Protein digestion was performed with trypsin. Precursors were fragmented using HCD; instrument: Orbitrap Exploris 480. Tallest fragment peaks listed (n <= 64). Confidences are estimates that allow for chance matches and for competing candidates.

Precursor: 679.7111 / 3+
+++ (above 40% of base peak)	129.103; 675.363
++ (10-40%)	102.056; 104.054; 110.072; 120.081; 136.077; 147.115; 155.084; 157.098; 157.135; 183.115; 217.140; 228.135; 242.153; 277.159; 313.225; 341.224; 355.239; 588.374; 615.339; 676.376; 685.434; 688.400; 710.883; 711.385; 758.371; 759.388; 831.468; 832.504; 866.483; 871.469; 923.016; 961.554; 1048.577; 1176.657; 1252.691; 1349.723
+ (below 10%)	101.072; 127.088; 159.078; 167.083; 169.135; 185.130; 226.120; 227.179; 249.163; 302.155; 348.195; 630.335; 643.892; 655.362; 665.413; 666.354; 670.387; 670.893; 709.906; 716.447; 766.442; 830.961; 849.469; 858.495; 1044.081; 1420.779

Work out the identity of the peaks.
ion	m/z
y1	147.115
y5	588.374
y6	685.434
y7	832.504
y8	961.554
y9	1048.577
y11	1252.691
y12	1349.723
y12²⁺	675.363
y13	1420.779
y13²⁺	710.883
b2	157.098
b3	228.135
b4	341.224
b7	688.400
y12-H2O²⁺	666.354
b7-H2O	670.387
a2	129.103
a4	313.225
internal-PG-CO	127.088
internal-PG	155.084
internal-AI-CO	157.135
internal-AI	185.130
internal-APG	226.120
internal-IL	227.179
internal-GAI	242.153
internal-LY-CO	249.163
internal-LY	277.159
internal-PGF	302.155
internal-LYA	348.195
internal-GAIL	355.239
imm E	102.056
imm F	120.081
imm Y	136.077
y13²⁺ M+1	711.385

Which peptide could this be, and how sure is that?
VGAILYAPGFSEFPAEKLK [99%]

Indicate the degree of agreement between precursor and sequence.
Calc. m/z 679.7067, error +6.5 ppm.

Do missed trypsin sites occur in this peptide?
Yes, 1; the enzyme did not cut after K17.